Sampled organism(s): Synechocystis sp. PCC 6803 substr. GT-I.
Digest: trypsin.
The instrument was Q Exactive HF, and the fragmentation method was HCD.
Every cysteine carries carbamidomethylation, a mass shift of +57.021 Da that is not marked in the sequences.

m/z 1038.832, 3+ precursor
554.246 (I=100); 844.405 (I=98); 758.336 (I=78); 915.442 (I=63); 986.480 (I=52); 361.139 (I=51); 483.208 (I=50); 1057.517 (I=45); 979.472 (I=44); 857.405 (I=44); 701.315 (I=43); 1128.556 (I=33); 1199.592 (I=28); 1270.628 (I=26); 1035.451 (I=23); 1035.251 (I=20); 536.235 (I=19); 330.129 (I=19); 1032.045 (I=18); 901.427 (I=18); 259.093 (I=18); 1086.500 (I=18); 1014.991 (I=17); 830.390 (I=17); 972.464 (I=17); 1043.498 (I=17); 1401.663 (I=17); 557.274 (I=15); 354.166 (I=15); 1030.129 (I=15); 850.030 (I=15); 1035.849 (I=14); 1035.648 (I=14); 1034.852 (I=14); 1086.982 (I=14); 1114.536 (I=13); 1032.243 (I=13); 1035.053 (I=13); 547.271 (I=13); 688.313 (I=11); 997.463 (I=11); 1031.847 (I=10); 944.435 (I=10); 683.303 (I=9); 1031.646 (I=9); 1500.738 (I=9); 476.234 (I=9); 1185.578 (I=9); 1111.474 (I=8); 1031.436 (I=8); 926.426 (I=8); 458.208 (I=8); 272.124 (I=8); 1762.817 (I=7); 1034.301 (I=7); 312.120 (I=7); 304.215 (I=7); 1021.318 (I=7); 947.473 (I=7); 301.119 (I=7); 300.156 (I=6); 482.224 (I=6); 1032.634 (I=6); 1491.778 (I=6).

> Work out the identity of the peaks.
476.23 = y4 | 547.27 = y5 +A | 844.41 = y8 +PAE | 915.44 = y9 +A | 986.48 = y10 +A | 1057.52 = y11 +A | 1128.56 = y12 +A | 1199.59 = y13 +A | 1270.63 = y14 +A | 1401.66 = y15 +M | 1500.74 = y16 +V | 979.47 = y21^2 | 1014.99 = y22^2 +A | 354.17 = b3 +[Gln->pyro-Glu]-QIE | 483.21 = b4 +E | 554.25 = b5 +A | 701.32 = b6 +F | 758.34 = b7 +G | 857.41 = b8 +V | 944.44 = b9 +S | 947.47 = y21-CH4SO^2 | 536.24 = b5-H2O | 683.30 = b6-H2O | 926.43 = b9-H2O | 997.46 = b10-H2O | 259.09 = EE internal | 272.12 = AEA internal | 312.12 = EEA-H2O internal | 330.13 = EEA internal | 458.21 = PVGGM[Oxidation] internal | 557.27 = PVGGM[Oxidation]V internal

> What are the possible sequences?
[Gln->pyro-Glu]-QIEEAFGVSAAAPVGGM[Oxidation]VMAAAAAAPAEAAEEK
How sure: 98%

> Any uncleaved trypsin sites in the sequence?
Missed cleavages: none.

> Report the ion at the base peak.
m/z 554.246 is assigned as b5, that is, the first 5 residues (QIEEA), charge 1+.

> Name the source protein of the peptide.
Large ribosomal subunit protein bL12 (rplL, P23349), residues 26 to 58.

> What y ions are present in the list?
y4, y5, y8, y9, y10, y11, y12, y13, y14, y15, y16, y21 and y22.